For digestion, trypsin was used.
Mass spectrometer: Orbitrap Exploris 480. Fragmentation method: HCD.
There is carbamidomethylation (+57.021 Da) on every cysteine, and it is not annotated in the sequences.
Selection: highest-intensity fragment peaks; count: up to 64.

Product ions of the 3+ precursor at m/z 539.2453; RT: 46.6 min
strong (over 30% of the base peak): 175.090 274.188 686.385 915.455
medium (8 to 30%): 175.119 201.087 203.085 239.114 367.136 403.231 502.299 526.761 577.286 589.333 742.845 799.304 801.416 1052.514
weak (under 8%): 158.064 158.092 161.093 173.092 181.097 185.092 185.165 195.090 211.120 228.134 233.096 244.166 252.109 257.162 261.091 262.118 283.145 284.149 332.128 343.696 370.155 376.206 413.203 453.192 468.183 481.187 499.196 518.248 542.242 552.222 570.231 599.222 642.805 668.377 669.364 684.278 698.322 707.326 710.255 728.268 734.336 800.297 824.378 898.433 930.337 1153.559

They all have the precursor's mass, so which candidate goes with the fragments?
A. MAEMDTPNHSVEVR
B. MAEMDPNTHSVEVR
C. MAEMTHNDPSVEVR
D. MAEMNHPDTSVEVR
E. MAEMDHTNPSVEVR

C fits best. In terms of matched b and y ions, the counts are 12 for A, 12 for B, 19 for C, 12 for D and 15 for E.

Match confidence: 0.99
Annotation: y6 686.385, a2 175.090, y8 915.455, y2 274.188, y9++ 526.761, b2 203.085, y1 175.119, y13++ 742.845, y7 801.416, y9 1052.514, y5 589.333, internal AE 201.087, internal TH 239.114, internal HND 367.136, y10++ 577.286, y3 403.231, y4 502.299, y12++ 707.326, internal THND 468.183, b3 332.128, internal HN 252.109, internal MT 233.096, y12-H2O++ 698.322, y10 1153.559, internal AE-CO 173.092, y11++ 642.805, internal TH-CO 211.120, y8-NH3 898.433, internal PS 185.092, y6++ 343.696, y6-H2O 668.377, y13-NH3++ 734.336, y9-NH3++ 518.248, y6-NH3 669.364, y1-NH3 158.092, y2-NH3 257.162, internal PSVE 413.203, internal MTH 370.155, internal EMTH 499.196, internal EM 261.091, b8 930.337